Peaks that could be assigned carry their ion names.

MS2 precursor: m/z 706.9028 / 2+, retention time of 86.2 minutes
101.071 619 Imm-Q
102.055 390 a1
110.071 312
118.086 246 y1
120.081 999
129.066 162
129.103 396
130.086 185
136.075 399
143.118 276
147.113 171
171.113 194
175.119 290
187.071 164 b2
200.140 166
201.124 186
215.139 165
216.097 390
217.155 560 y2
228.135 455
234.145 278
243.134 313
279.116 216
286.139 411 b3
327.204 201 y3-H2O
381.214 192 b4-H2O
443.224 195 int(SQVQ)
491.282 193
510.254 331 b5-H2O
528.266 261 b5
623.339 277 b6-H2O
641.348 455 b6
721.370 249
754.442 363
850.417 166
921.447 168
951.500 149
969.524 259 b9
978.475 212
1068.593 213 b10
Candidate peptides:
#1 EGVLELLSQVQVV, 0.99
Calculated mass: 1411.7922 Da
Neutral mass: 1411.791 Da

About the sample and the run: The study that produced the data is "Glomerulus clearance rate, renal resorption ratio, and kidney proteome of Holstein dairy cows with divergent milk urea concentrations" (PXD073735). The analysed material came from Bos taurus. Experimental condition: strain: German Holstein; material: kidney cortex and medulla; medium: total mixed ration, 15% crude protein. Digestion of the proteins employed trypsin. Tandem mass spectra were obtained on Q Exactive HF.